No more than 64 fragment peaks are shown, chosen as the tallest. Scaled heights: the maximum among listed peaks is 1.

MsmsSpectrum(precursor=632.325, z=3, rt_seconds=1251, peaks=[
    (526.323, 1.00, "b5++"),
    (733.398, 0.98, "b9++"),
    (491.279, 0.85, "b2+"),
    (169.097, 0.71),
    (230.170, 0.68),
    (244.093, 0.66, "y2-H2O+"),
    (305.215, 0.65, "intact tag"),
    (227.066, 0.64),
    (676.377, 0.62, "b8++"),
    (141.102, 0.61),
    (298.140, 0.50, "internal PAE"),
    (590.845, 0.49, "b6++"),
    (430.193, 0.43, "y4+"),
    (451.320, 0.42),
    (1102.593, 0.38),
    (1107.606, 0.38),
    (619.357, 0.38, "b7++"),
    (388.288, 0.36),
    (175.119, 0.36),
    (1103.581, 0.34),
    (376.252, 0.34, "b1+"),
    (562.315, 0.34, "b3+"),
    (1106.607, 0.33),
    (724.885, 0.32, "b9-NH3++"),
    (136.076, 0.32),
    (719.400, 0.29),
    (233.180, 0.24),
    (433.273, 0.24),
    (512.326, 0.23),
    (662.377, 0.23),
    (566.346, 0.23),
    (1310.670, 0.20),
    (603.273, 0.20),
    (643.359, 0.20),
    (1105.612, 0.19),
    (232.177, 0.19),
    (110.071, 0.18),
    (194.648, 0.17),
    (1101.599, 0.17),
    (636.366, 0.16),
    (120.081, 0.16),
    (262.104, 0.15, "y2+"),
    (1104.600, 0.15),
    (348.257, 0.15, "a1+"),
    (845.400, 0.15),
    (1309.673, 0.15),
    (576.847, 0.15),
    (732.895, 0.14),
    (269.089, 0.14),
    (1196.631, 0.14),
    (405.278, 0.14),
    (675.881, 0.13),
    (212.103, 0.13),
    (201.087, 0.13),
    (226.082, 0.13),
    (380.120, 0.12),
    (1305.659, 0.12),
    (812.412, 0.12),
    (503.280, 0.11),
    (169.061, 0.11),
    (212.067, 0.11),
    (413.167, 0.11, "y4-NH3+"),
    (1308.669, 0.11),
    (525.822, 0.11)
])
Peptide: [+304.2071]-ADAGK[+304.2071]EGNNPAEN
Confidence: 99%
Competing matches: none in contention
Formula: C66[13C]14H129N19[15N]4O29
Calculated mass: 1893.9678 Da
Share of listed intensity explained: 41%
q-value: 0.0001
Protein: Non-histone chromosomal protein HMG-17 (HMGN2, P05204)
Protein positions: 60-72
Protein's organism: Homo sapiens
Precursor neutral mass: 1893.953 Da

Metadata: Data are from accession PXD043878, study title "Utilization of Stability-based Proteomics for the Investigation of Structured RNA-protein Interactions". The sample analysed here came from Homo sapiens. Experimental condition: strain: LNCaP; material: nuclear lysate. The enzyme used for digestion was trypsin. For these measurements the instrument was Orbitrap Exploris 480 and fragmentation was done by HCD.